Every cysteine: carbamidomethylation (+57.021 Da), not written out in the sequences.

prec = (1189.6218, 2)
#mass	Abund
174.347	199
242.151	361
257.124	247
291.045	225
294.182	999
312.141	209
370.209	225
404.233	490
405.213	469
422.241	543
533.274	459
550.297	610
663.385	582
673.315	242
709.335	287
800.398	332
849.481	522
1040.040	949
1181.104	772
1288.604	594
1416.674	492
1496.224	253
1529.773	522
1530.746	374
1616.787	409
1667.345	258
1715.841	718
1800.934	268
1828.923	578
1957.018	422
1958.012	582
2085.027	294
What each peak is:
294.18 → y2 +FK
422.24 → y3 +Q
550.30 → y4 +Q
663.39 → y5 +L
849.48 → y7 +SV
1040.04 → y18^2+
1288.60 → b11
673.32 → b12^2+ +G
1416.67 → b13 +A
1529.77 → b14 +L
1616.79 → b15 +S
1715.84 → b16 +V
1828.92 → b17 +L
1957.02 → b18 +Q
2085.03 → b19 +Q
405.21 → y3-17
533.27 → y4-17
800.40 → b15-17^2+
1800.93 → a17
1181.10 → precursor-17^2+
242.15 → int. LQ
257.12 → int. QQ
370.21 → int. LQQ
1958.01 → b18 isotope
What it could be:
#1 AIDALREFNEEGALSVLQQFK (prob. 99%)
Mods: none
Molecular formula: C106H168N28O34
Precursor error: +0.5 ppm
Intensity explained: 84%
Backbone bonds with an ion: 10 of 20
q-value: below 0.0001
Observed mass: 2377.229 Da
Residues whose order the peaks leave open: A1-D3, A4-E11, F20-K21

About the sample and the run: The sample is from Homo sapiens. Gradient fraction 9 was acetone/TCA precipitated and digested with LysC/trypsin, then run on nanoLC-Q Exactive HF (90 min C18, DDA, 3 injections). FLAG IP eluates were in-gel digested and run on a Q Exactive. The sample was digested using trypsin.